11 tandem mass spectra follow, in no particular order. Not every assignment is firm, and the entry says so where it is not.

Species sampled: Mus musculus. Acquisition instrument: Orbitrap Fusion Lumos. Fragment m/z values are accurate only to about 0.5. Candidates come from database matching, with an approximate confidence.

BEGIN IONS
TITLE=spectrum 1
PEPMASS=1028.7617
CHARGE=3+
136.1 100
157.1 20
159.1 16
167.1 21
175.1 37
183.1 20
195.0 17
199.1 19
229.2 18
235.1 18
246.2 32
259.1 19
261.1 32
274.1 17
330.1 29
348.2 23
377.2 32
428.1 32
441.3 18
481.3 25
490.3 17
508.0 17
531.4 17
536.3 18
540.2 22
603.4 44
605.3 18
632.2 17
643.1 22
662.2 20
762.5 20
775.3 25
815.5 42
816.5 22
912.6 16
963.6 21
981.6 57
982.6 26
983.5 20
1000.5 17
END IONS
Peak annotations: no ion series assigned
Peptide matches: no reliable match

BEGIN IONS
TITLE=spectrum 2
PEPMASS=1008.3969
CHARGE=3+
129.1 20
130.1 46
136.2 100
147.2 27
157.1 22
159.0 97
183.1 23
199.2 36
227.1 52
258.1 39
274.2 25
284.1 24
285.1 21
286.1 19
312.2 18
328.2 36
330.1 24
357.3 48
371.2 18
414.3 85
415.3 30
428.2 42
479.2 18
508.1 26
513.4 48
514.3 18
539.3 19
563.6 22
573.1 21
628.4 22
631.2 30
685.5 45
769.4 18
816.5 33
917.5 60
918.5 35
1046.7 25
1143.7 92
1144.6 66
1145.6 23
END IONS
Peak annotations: no ion series assigned
Peptide matches: unidentified

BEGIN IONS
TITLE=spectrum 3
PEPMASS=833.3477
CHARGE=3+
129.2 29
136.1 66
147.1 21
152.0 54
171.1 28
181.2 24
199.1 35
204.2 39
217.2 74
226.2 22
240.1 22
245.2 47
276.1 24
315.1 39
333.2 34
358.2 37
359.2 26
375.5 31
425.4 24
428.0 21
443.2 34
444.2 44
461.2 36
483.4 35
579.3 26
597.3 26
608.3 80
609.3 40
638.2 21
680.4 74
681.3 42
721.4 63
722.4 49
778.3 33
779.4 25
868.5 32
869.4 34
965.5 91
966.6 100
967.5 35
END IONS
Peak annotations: no ion series assigned
Peptide matches: no peptide assigned

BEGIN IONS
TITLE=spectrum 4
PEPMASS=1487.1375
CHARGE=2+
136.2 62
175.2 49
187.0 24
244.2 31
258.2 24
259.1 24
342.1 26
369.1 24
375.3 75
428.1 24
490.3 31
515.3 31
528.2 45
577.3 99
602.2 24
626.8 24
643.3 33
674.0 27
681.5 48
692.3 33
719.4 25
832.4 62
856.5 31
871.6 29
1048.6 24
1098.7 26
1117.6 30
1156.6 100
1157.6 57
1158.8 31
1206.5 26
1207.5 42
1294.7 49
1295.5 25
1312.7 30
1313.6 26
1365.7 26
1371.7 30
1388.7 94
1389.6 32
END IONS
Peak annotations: no ion series assigned
Peptide matches: no peptide assigned

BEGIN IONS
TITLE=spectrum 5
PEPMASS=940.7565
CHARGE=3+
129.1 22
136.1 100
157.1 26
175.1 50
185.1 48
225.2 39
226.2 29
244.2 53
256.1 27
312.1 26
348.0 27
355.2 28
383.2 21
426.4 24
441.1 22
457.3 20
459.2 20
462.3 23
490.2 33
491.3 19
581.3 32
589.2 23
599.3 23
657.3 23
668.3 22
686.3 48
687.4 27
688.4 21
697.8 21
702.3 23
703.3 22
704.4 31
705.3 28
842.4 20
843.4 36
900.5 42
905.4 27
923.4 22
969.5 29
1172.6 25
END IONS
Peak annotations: 244.2 y2 +PK, 459.2 y4 +SQ, 702.3 y6 +GW, 900.5 y8 +PT, 225.2 b2 +SH, 312.1 b3 +S, 441.1 b4 +E, 599.3 b6 +SA, 686.3 b7 +S, 129.1 y1-H2O, 355.2 y3-NH3, 969.5 y9-H3PO4, 704.4 y13-H3PO4^2, 581.3 b6-H2O, 668.3 b7-H2O, 923.4 b10-H2O, 697.8 b15-H2O^2, 1172.6 b23-H2O^2, 842.4 a9, 687.4 b7+i
Peptide matches:
- SHSESASPSALSSSPNNLS(+79.97)PTGWSQPK | 0.55
- SHSESASPS(+79.97)ALSSSPNNLSPTGWSQPK | 0.15
- SHSESASPSALSSS(+79.97)PNNLSPTGWSQPK | 0.05
- SHSESAS(+79.97)PSALSSSPNNLSPTGWSQPK | 0.05
The fragments leave the site open.
From protein: RAF proto-oncogene serine/threonine-protein kinase (Raf1, Q99N57)
Position in protein: 283-309

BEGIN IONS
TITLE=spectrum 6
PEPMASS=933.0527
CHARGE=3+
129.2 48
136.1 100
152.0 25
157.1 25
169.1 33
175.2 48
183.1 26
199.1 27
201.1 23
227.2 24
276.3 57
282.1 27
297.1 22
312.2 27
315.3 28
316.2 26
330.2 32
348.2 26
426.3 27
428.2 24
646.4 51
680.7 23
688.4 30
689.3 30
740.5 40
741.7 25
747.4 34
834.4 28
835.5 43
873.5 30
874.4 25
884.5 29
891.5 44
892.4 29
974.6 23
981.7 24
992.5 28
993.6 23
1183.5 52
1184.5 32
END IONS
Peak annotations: no ion series assigned
Peptide matches: unidentified

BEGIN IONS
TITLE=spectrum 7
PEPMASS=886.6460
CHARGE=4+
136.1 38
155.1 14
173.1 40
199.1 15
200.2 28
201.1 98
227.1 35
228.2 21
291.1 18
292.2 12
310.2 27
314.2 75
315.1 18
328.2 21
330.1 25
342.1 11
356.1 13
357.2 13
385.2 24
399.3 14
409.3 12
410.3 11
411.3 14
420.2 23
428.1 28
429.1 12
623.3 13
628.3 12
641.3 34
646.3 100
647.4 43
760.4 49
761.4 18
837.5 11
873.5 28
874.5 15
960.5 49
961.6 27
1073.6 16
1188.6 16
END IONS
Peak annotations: no ion series assigned
Peptide matches: unknown

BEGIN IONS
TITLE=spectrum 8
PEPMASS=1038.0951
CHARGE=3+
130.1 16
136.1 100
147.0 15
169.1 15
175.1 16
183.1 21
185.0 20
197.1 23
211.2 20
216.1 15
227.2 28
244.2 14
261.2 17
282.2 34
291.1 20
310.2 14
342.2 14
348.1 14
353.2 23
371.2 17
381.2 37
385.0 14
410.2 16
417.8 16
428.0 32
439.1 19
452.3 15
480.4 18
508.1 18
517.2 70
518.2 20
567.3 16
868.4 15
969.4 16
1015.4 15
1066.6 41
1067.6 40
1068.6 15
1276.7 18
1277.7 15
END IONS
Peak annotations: no ion series assigned
Peptide matches: unknown

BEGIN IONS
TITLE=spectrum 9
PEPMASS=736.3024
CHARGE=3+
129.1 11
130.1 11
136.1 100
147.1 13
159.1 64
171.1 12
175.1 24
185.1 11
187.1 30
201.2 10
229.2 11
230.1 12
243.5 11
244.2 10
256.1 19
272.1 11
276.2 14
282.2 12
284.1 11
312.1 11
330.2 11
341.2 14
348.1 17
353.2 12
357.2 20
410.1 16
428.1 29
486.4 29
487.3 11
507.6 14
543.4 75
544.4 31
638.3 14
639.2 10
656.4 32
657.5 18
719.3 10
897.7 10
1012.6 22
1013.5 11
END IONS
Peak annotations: 175.1 y1 +R, 276.2 y2 +T, 486.4 y4 +PL, 543.4 y5 +G, 656.4 y6 +L, 187.1 b2 +SV, 1012.6 y10-H3PO4, 256.1 b3-H2O, 357.2 b4-H3PO4, 159.1 a2, 487.3 y4+i, 544.4 y5+i, 657.5 y6+i, 1013.5 y10-H3PO4+i
Peptide matches:
- SVST(+79.97)PSDAGSQDS(+79.97)GDLGPLTR | 0.35
- SVS(+79.97)TPSDAGSQDS(+79.97)GDLGPLTR | 0.30
- SVSTPSDAGS(+79.97)QDS(+79.97)GDLGPLTR | 0.05
- SVSTPS(+79.97)DAGSQDS(+79.97)GDLGPLTR | 0.05
The fragments leave the site open.

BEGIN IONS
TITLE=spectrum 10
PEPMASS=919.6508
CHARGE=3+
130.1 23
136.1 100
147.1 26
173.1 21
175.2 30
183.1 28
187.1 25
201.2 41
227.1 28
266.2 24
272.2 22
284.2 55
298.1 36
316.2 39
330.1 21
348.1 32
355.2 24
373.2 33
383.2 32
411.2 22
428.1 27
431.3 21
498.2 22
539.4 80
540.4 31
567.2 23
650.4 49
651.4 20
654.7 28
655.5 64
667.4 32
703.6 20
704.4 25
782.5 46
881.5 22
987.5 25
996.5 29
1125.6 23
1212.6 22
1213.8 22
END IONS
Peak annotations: 147.1 y1 +K, 284.2 y2 +H, 355.2 y3 +A, 539.4 y5 +PS, 667.4 y6 +Q, 782.5 y7 +D, 881.5 y8 +V, 996.5 y9 +D, 1125.6 y10 +E, 201.2 b2 +EA, 316.2 b3 +D, 130.1 y1-NH3, 266.2 y2-H2O, 1212.6 y20-H2O^2, 183.1 b2-H2O, 298.1 b3-H2O, 411.2 b4-H2O, 703.6 b12-H3PO4^2, 173.1 a2, 540.4 y5+i
Peptide matches:
- EADIDS(+79.97)S(+79.97)DES(+79.97)DVEEDVDQPSAHK | 0.99
PTMs: phosphorylation on S6, phosphorylation on S7 and phosphorylation on S10
Chemical formula: C100H156N27O58P3
Explained intensity: 50%
Cleavages seen: 11 of 22
From protein: Cleavage and polyadenylation specificity factor subunit 2 (Cpsf2, O35218)
Position in protein: 414-436
Residues whose order the peaks leave open: E1-A2, I4-E13, P19-S20

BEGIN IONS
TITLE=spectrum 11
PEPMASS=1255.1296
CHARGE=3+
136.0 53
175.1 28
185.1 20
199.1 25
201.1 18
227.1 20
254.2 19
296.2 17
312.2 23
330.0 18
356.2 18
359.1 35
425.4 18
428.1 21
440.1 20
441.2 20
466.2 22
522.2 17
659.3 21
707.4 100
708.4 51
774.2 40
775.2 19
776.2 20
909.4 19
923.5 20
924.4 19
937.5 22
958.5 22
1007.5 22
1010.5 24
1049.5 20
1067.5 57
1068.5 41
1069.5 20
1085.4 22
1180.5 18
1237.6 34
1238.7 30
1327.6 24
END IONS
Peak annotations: no ion series assigned
Peptide matches: unidentified